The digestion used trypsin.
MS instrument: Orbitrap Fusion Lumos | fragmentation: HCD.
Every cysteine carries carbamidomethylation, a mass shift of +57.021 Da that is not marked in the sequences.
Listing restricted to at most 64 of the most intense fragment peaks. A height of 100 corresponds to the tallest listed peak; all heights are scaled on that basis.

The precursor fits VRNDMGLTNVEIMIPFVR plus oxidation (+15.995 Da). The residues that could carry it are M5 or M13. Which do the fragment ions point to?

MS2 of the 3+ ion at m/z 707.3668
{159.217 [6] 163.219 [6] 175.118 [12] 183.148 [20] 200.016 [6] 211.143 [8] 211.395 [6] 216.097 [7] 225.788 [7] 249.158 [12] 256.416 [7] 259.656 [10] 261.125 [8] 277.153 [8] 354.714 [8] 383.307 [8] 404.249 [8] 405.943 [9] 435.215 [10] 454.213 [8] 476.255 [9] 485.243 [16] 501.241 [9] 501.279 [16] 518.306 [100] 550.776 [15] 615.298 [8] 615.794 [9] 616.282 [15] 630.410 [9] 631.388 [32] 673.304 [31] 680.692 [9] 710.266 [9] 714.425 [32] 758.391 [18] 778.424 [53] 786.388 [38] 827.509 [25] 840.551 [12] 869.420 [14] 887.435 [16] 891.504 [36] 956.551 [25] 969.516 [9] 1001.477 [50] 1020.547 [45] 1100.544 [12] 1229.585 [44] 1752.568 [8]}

M13 is the site: VRNDMGLTNVEIM[Oxidation]IPFVR. With the modification on M13 there is a fit to y6 at 778.424, b9 at 1001.477 and y8 at 1020.547; with it on M5 there is not.

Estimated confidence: 0.99
Assignments:
* 518.306 = y4
* 778.424 = y6
* 1001.477 = b9
* 1020.547 = y8
* 1229.585 = b11
* 786.388 = b7
* 891.504 = y7
* 714.425 = y6-CH4SO
* 631.388 = y5
* 673.304 = b6
* 827.509 = y7-CH4SO
* 956.551 = y8-CH4SO
* 183.148 = int. IP-CO
* 758.391 = a7
* 501.279 = y4-NH3
* 485.243 = b4
* 887.435 = b8
* 616.282 = b5
* 550.776 = b10++
* 869.420 = b8-H2O
* 175.118 = y1
* 1100.544 = b10
* 435.215 = b8-H2O++
* 259.656 = y4++
* 615.794 = b11++ isotope
* 501.241 = b9++
* 211.143 = int. IP
* 615.298 = b11++
* 261.125 = int. IM[Oxidation]
* 216.097 = int. TN